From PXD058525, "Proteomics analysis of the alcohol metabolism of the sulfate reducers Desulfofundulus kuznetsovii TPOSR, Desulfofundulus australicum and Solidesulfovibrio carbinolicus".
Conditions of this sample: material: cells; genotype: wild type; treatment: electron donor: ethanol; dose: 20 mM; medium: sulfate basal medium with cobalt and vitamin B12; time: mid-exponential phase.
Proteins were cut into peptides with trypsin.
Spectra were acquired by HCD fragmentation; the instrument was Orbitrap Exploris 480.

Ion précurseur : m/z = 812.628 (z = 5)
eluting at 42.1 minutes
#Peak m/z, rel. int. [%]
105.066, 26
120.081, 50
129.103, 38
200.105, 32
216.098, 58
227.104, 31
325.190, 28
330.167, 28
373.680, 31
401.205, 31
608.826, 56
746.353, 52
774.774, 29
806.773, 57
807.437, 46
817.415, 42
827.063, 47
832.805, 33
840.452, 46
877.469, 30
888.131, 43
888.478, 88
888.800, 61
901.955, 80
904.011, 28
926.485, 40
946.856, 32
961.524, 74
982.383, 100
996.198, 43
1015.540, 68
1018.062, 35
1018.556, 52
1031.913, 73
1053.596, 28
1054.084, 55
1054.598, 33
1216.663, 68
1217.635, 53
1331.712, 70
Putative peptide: SQSMGAIAAAQGPLNPESAFVLEKFGVAAPEIVTDATDKK - tentative, 60%; something else - tentative, 40%
Marked peaks: 1331.71 = y25(2+) | 1216.66 = y11 | 216.10 = b2 | 608.83 = y11(2+) | 746.35 = b8 | 120.08 = imm(F) | 996.20 = y28(3+) | 888.13 = y25(3+) | 129.10 = y1-H2O | 877.47 = y8 | 330.17 = y6-H2O(2+) | 325.19 = internal-PLN